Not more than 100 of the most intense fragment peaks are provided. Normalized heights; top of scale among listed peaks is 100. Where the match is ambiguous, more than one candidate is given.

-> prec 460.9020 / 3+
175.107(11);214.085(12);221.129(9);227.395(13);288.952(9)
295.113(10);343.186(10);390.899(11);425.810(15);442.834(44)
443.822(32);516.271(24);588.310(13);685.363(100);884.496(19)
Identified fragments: 588.31 -> y5, 685.36 -> y6, 343.19 -> y6 2+, 884.50 -> y8, 516.27 -> y9 2+, 175.11 -> a2, 295.11 -> internal FM(+15.99)
Candidate: TTFM(+15.99)AKPGQVER
Match confidence: very likely
Mods: oxidation on M4
Error: -1.9 ppm
Cleavages seen: 4 of 11
Protein match: Large ribosomal subunit protein uL13 (rplM, A0A0H2ZMT8)
Location: 4-15
Residues the ladder does not order: T1-F3, A5-K6, G8-R12

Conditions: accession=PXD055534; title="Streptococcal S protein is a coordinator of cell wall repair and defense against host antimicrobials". The biological source of the sample is Streptococcus pneumoniae D39. Cells grown in C+Y to OD600 0.2, detergent lysis and sonication, GFP-Trap pull-down; on-bead miST digestion (deoxycholate, chloroacetamide, Trypsin/LysC), SCX desalting; LC-MS/MS on Orbitrap Exploris 480. Recorded for this sample: strain: D39; material: cell lysate; medium: C+Y medium; time: exponential phase (OD600 0.2); extract: GFP-Trap pull-down. Proteolysis was carried out with trypsin. Spectrometer: Orbitrap Exploris 480.